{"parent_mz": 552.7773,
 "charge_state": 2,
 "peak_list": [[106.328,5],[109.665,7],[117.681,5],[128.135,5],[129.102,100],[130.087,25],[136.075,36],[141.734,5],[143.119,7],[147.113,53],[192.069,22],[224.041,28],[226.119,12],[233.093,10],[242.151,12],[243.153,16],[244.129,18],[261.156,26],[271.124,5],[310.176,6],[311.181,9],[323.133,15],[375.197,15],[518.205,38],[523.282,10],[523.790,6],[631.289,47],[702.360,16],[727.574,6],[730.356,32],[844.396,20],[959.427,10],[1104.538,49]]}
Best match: MRDDIVNNK [0.99]
Modified residues: none; Elemental formula: C44H77N15O16S; Calculated monoisotopic mass: 1103.5393 Da; Error: +0.6 ppm; Share of listed intensity explained: 58%; Cleavages seen: 5 of 8; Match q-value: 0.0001; From protein: Alpha-galactosidase (melA, O34645); Position in protein: 292-300; Observed mass: 1103.540 Da; Order not fixed by the main ion series: M1-D4
Interpreted peaks:
129.10,y1-H2O
147.11,y1
631.29,b5
518.21,b4
730.36,b6
261.16,y2
130.09,y1-NH3
844.40,b7
244.13,y2-NH3
702.36,a6
375.20,y3
271.12,b2-NH3

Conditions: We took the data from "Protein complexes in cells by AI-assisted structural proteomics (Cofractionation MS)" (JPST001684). The material is from Bacillus subtilis subsp. subtilis str. 168. Experimental condition: strain: 168. The protease used was trypsin. Mass spectrometer used: Q Exactive.